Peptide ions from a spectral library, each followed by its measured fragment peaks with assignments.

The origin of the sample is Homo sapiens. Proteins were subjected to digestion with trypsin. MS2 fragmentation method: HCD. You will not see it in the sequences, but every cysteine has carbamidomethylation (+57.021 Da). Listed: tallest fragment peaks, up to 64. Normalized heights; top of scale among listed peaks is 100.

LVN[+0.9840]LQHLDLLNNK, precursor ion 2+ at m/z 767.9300
	peak 120.081 I=11
	peak 129.102 I=40 y1-H2O
	peak 130.086 I=12 y1-NH3
	peak 147.113 I=28 y1
	peak 185.165 I=59 a2
	peak 201.123 I=11
	peak 213.159 I=30 b2
	peak 226.119 I=11
	peak 244.129 I=9 y2-NH3
	peak 261.155 I=38 y2
	peak 327.202 I=11
	peak 328.186 I=100 b3
	peak 341.144 I=9
	peak 358.172 I=12 y3-NH3
	peak 375.199 I=47 y3
	peak 466.245 I=11
	peak 483.770 I=11 y8²⁺
	peak 484.270 I=11 y8²⁺ 13C
	peak 488.283 I=21 y4
	peak 537.284 I=12
	peak 569.329 I=13 b5
	peak 592.341 I=12
	peak 601.364 I=34 y5
	peak 604.345 I=11 y10²⁺
	peak 607.315 I=20
	peak 652.314 I=23
	peak 653.341 I=12 y11-NH3²⁺
	peak 661.853 I=41 y11²⁺
	peak 662.359 I=54 y11²⁺ 13C
	peak 700.390 I=9
	peak 703.374 I=9
	peak 706.384 I=35 b6
	peak 711.381 I=12 y12²⁺
	peak 711.887 I=21 y12²⁺ 13C
	peak 716.392 I=35 y6
	peak 722.350 I=11
	peak 758.919 I=10 precursor-H2O²⁺
	peak 759.416 I=22 precursor-NH3²⁺
	peak 819.462 I=27 b7
	peak 829.479 I=55 y7
	peak 847.449 I=21
	peak 934.498 I=54 b8
	peak 947.514 I=9
	peak 948.499 I=29
	peak 949.504 I=30 y8-NH3
	peak 966.535 I=91 y8
	peak 990.837 I=19
	peak 1047.584 I=55 b9
	peak 1062.587 I=17
	peak 1077.570 I=25 y9-NH3
	peak 1094.592 I=28 y9
	peak 1096.552 I=10
	peak 1160.663 I=29 b10
	peak 1190.634 I=11 y10-NH3
	peak 1274.701 I=24 b11
	peak 1305.660 I=11 y11-NH3
	peak 1322.712 I=35 y11
	peak 1323.688 I=26
	peak 1362.078 I=9
	peak 1362.413 I=11
	peak 1362.730 I=23
	peak 1365.702 I=9
	peak 1366.293 I=9
	peak 1389.735 I=10
Confidence in the match: very strong

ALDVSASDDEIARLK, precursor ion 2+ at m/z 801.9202
	peak 147.112 I=8 y1
	peak 157.134 I=49 a2
	peak 171.112 I=6
	peak 185.128 I=27 b2
	peak 187.108 I=18 VS internal
	peak 215.102 I=8 DV internal
	peak 229.118 I=9 LD internal
	peak 245.076 I=8 DE internal
	peak 284.123 I=6
	peak 300.155 I=94 b3
	peak 316.113 I=21
	peak 369.180 I=9
	peak 371.228 I=16 a4
	peak 399.226 I=13 b4
	peak 415.186 I=9
	peak 486.258 I=7 b5
	peak 487.343 I=11 y4
	peak 640.419 I=7
	peak 729.476 I=8 y6
	peak 844.507 I=9
	peak 959.518 I=14 y8
	peak 1046.547 I=39 y9
	peak 1076.534 I=7
	peak 1081.624 I=6
	peak 1117.580 I=40 y10
	peak 1186.634 I=6
	peak 1187.639 I=8
	peak 1204.614 I=100 y11
	peak 1303.680 I=17 y12
	peak 1304.745 I=7
	peak 1418.780 I=26
	peak 1419.724 I=17
Confidence in the match: very strong